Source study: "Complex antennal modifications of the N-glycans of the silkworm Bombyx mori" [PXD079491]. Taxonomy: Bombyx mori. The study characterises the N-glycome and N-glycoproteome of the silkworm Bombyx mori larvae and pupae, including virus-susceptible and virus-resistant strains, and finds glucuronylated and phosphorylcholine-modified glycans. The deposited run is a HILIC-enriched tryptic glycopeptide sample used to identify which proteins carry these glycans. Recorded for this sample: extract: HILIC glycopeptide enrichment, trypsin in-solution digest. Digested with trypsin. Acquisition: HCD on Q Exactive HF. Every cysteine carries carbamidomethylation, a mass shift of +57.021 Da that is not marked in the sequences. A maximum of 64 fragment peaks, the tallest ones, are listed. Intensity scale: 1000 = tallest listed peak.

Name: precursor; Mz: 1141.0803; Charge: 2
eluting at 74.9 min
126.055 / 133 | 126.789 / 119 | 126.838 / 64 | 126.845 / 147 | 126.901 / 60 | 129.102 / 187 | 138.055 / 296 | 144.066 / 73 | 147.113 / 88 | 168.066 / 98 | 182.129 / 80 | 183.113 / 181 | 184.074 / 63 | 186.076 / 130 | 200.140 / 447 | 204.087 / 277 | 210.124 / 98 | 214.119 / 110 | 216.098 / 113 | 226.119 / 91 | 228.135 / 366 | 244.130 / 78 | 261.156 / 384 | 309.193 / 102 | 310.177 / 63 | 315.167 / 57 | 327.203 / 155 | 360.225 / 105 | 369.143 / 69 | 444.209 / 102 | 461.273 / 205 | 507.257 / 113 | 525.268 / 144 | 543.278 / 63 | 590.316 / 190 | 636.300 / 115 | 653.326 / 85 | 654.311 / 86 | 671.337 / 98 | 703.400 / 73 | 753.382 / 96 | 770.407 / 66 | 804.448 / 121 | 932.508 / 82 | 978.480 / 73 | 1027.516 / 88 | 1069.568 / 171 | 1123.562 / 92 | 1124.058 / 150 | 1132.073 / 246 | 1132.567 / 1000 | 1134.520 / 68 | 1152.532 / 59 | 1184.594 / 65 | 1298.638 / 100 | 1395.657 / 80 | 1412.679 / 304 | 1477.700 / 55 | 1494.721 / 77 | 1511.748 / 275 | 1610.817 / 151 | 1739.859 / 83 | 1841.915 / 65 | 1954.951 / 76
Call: NLVEDKSLTM(ox)TTQTIETVNK - 0.99
Monoisotopic mass: 2280.1519 Da | Precursor error: -2.6 ppm | Explained intensity: 48% | Backbone bonds with an ion: 10 of 19 | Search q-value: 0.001 | Species: Bombyx mori | Precursor neutral mass: 2280.146 Da | Specificity: one end was not made by the enzyme
Ions assigned: 129.102 (y(1)-18) | 147.113 (y(1)) | 200.140 (a(2)) | 210.124 (b(2)-18) | 214.119 (internal-VN) | 228.135 (b(2)) | 244.130 (y(2)-17) | 261.156 (y(2)) | 309.193 (b(3)-18) | 310.177 (b(3)-17) | 315.167 (internal-TVN) | 327.203 (b(3)) | 360.225 (y(3)) | 444.209 (internal-ETVN) | 461.273 (y(4)) | 590.316 (y(5)) | 703.400 (y(6)) | 804.448 (y(7)) | 932.508 (y(8)) | 1027.516 (y(18)(2+)) | 1132.073 (precursor-18(2+)) | 1132.567 (precursor-17(2+)) | 1954.951 (y(17))